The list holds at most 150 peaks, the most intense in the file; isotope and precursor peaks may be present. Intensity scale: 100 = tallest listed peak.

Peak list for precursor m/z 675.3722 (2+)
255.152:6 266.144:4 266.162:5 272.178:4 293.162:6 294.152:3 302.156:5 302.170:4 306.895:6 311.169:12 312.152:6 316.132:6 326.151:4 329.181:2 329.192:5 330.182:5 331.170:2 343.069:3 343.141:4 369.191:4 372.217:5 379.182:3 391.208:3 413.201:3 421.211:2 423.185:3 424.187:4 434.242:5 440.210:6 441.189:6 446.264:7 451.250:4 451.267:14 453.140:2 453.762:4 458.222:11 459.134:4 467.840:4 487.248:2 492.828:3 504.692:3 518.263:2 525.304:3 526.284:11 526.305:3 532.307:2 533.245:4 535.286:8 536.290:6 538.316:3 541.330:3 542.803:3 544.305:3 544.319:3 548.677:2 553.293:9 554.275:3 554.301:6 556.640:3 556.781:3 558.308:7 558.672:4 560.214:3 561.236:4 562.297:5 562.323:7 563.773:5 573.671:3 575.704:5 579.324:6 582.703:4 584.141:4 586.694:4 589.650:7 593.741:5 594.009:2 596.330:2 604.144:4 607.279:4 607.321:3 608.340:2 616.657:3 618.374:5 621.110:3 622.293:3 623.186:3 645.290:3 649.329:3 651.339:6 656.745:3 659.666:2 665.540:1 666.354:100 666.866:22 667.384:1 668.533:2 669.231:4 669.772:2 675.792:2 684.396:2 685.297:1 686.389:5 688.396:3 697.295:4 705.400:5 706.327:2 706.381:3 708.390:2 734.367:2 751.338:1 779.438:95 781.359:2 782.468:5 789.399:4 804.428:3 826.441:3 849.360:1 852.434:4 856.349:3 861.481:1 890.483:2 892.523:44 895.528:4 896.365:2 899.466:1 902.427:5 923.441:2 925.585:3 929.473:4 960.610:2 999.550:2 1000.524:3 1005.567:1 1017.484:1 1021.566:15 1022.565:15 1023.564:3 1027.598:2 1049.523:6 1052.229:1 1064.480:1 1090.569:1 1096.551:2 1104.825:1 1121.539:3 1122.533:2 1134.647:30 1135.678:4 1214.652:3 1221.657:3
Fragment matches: y_3 +YLR = 451.267, y_4 +Q = 579.324, y_5 +S = 666.354, y_6 +I = 779.438, y_7 +I = 892.523, y_8 +E = 1021.566, y_9 +L = 1134.647, b_3 +QSL = 329.181, b_4 +E = 458.222, b_6 +II = 684.396, y_3-17 = 434.242, y_4-17 = 562.297, y_5-17 = 649.329, b_3-18 = 311.169, b_3-17 = 312.152, b_4-18 = 440.210, b_5-18 = 553.293, b_5-17 = 554.275, precursor-17(2+) = 666.866, b_5-18 M+1 = 554.301, y_8 M+1 = 1022.565, y_8 M+2 = 1023.564
Hits:
1) QSLEIISQYLR (confident, 99%)
PTMs: none
Chemical formula: C60H100N16O19
Error: -3.9 ppm
Matched intensity: 48%
Species: Bos taurus
Order taken from the database: Q1-S2, Y9-R11

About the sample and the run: organism=Bos taurus. The digest was prepared with trypsin. The mass spectrometer was timsTOF.